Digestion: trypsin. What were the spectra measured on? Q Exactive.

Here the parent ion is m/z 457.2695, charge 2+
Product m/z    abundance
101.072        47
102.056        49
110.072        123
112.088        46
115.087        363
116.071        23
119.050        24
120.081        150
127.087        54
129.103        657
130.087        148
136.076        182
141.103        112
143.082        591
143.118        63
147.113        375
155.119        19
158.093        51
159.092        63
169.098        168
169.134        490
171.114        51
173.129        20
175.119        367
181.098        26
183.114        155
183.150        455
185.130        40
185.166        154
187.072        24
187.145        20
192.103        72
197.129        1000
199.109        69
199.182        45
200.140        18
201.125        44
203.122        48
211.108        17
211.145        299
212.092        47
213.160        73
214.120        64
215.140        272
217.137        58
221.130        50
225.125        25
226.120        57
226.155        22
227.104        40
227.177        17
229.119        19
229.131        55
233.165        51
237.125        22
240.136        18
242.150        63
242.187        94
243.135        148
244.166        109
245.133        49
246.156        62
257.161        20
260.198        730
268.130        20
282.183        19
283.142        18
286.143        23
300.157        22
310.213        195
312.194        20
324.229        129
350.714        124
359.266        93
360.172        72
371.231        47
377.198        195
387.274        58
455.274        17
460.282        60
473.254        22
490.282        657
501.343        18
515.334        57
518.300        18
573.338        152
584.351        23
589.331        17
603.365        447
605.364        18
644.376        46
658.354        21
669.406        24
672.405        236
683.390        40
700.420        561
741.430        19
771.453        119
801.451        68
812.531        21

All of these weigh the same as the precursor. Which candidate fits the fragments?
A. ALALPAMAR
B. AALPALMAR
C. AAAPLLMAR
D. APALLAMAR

C, namely AAAPLLMAR. Matches (b and y ions) = 4 for A, 6 for B, 10 for C and 5 for D.

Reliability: confident
Fragment annotation: 112.088 imm(R-NH3), 115.087 a(2), 143.082 b(2), 158.093 y(1)-NH3, 175.119 y(1), 214.120 b(3), 229.131 y(2)-NH3, 240.136 int(AAP), 246.156 y(2), 282.183 int(APL), 324.229 int(PLL), 350.714 y(6) 2+, 360.172 y(3)-NH3, 377.198 y(3), 473.254 y(4)-NH3, 490.282 y(4), 603.365 y(5), 683.390 y(6)-NH3, 700.420 y(6), 771.453 y(7)